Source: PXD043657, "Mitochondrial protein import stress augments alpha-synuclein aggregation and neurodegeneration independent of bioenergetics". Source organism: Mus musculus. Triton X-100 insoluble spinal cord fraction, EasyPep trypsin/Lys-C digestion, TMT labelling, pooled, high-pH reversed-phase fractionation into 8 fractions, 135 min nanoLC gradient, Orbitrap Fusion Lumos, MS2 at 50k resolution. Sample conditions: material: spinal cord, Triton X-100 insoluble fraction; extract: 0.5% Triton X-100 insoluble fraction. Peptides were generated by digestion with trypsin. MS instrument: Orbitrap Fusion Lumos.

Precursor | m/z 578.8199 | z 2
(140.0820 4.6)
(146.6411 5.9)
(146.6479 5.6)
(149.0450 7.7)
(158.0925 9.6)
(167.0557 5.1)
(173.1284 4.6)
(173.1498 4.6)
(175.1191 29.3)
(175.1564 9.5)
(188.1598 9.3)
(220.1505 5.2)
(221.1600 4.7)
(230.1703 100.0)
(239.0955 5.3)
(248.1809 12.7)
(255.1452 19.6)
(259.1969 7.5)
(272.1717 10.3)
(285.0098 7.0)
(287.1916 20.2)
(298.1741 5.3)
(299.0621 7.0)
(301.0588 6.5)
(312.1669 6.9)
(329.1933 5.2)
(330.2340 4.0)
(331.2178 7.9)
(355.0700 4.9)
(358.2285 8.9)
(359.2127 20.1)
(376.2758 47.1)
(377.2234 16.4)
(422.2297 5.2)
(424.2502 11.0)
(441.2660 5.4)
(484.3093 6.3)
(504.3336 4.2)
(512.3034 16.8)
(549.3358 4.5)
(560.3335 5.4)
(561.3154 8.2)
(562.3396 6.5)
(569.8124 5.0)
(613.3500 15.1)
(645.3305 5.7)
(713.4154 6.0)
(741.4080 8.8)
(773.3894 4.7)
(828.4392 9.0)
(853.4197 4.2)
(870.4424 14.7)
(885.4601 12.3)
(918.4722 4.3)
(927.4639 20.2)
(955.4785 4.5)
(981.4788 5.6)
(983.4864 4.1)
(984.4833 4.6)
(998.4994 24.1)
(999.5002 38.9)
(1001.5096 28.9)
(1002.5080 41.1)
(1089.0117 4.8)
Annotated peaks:
175.1191	y1 +R
272.1717	y2 +P
329.1933	y3 +G
645.3305	y6 +TQS
773.3894	y8 +GA
870.4424	y9 +P
287.1916	b1 +(tmt)-G
441.2660	b3 +PG
512.3034	b4 +A
613.3500	b5 +T
741.4080	b6 +Q
828.4392	b7 +S
885.4601	b8 +G
158.0925	y1-NH3
255.1452	y2-NH3
312.1669	y3-NH3
853.4197	y9-NH3
259.1969	a1
484.3093	a4
713.4154	a6
569.8124	precursor-H2O++
230.1703	intact tag
Leading candidate: (tmt)-GPGATQSGPR 99%
Molecular formula: C45[13C]4H82N15[15N]O16 | Calculated monoisotopic mass: 1155.6199 Da | Explained intensity: 42% | Bonds covered: 9 of 9 | Organism: Mus musculus | Neutral mass: 1155.625 Da